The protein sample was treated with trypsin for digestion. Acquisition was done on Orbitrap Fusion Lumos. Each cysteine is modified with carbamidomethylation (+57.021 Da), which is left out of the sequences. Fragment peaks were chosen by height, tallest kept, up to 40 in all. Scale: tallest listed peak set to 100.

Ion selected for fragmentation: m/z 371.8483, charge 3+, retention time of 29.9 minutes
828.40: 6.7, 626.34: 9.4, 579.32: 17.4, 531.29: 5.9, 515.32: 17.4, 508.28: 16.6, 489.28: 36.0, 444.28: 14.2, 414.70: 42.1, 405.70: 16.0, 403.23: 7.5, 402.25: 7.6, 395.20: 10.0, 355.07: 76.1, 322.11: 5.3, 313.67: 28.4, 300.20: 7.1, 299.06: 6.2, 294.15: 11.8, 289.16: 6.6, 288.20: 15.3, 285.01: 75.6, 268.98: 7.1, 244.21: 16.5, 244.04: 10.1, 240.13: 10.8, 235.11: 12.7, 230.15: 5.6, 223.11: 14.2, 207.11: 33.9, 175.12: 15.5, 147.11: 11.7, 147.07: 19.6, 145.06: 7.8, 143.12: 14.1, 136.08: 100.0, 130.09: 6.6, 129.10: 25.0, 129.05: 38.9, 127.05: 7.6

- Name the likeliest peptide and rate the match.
  DGISDHSLNR
How sure: high, 99%

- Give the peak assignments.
  145.06: a2+; 175.12: y1+; 289.16: y2+; 313.67: y5++; 402.25: y3+; 405.70: y7-H2O++; 414.70: y7++; 489.28: y4+; 626.34: y5+; 828.40: y7+

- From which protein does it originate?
  40S ribosomal protein S21 (EHI_126870, C4LWW3), residues 59 to 68.

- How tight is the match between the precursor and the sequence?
  By calculation the m/z is 371.8476, which means an error of +1.8 ppm.

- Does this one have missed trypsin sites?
  There are none.